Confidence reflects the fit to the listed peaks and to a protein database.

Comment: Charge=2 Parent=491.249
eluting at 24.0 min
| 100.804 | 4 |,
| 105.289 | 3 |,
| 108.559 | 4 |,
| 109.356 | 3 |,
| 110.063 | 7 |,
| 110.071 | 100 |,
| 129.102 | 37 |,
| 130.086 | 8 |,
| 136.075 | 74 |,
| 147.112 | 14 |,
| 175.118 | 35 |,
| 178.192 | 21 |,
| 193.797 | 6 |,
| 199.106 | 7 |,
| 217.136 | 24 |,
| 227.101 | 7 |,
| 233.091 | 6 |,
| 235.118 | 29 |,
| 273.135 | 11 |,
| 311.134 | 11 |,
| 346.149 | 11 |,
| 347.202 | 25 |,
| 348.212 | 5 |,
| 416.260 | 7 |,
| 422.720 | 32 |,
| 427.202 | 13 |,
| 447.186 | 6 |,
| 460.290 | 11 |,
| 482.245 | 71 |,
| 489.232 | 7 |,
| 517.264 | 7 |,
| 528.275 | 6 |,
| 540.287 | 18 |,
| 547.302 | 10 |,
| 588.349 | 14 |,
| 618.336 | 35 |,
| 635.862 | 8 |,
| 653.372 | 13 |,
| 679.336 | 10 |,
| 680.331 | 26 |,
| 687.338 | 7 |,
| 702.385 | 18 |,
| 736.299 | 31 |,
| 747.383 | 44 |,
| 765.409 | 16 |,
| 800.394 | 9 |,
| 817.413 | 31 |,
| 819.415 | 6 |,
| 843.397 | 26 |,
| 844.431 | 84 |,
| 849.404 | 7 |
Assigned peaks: 110.071 = imm H, 175.118 = y1, 199.106 = int PE-CO, 227.101 = int PE, 235.118 = b2, 346.149 = b3-H2O, 416.260 = y4, 422.720 = y8++, 482.245 = parent-H2O++, 547.302 = y5, 618.336 = y6, 747.383 = y7, 844.431 = y8
First choice: HPEAMAAVR
Estimated confidence: 99%
Formula: C41H68N14O12S
Calculated monoisotopic mass: 980.4862 Da
Cleavages seen: 6 of 8
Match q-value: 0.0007
Order not fixed by the main ion series: A6-V8

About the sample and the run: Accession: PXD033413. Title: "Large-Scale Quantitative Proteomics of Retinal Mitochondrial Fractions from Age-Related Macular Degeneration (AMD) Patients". Sample organism: Homo sapiens. The peptides result from digestion with trypsin. The spectra were recorded on Orbitrap Fusion Lumos.